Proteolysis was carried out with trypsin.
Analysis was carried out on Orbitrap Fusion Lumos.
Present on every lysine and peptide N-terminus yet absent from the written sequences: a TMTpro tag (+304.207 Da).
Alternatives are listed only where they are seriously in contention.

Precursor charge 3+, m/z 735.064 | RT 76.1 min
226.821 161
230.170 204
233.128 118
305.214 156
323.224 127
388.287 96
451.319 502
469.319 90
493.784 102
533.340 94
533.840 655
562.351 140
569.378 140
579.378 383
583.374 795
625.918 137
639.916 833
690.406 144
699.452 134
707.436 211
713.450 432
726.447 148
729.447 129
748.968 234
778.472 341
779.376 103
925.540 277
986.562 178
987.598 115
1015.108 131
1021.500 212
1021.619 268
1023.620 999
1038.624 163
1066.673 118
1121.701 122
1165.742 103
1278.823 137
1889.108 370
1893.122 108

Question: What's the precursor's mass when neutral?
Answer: Applying (m/z − 1.00728) × 3 yields 2202.170 Da.

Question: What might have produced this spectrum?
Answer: N[Deamidated]EETLEPVPYFQK (0.95)

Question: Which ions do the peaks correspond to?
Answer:
ion	m/z
y1	451.319
y2	579.378
b6	1021.500
y5	986.562
tag ion	305.214
y3	726.447
y2-NH3	562.351
b4	779.376
y5++	493.784

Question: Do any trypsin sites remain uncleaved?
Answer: None were missed.

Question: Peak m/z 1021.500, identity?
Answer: The peak at m/z 1021.500 is the ion b6, which here means the first 6 residues (NEETLE), charge 1+.

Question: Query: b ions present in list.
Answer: b4 and b6.